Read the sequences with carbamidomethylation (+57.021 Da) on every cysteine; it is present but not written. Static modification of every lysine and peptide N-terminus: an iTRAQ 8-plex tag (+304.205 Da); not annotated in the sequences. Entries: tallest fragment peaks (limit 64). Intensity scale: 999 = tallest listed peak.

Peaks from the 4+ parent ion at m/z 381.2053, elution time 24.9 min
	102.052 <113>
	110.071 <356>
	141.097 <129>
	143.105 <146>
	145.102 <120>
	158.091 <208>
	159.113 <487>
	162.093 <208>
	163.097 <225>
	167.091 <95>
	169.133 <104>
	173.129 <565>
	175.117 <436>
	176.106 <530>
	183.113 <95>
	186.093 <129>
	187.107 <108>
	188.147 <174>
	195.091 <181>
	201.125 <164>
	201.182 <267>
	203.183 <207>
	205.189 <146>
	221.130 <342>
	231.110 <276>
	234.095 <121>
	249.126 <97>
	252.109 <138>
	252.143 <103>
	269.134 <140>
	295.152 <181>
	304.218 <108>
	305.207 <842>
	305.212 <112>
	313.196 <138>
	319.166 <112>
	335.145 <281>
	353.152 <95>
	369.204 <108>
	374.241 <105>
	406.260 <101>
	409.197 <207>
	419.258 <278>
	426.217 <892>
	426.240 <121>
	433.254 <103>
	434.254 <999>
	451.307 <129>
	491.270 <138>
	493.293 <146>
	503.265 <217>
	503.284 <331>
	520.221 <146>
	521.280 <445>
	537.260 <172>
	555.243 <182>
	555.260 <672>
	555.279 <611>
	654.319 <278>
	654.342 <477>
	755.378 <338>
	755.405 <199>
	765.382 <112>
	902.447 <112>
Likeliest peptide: ESVFTVEGGHR 99%
Elemental formula: C59[13C]7H104N19[15N]O21; Calculated monoisotopic mass: 1520.7890 Da; Error: +2.0 ppm; Matched intensity: 41%; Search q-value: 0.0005; Order not fixed by the main ion series: G9-H10
Labelled peaks: 110.07 immonium H | 158.09 y1-NH3+ | 175.12 y1+ | 252.11 int GGH | 269.13 y5-H2O++ | 295.15 y2-NH3+ | 305.21 intact tag | 369.20 y3+ | 406.26 a1+ | 409.20 y4-NH3+ | 426.22 y4+ | 434.25 b1+ | 493.29 a2+ | 503.28 b2-H2O+ | 521.28 b2+ | 537.26 y5-H2O+ | 555.26 y5+ | 654.34 y6+ | 755.38 y7+ | 902.45 y8+

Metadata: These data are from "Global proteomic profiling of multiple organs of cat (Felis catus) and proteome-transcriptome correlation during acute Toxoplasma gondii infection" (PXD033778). This sample is of Felis catus origin. Experimental condition: time: 7 days post-infection. Protease: trypsin. Spectra from TripleTOF 5600.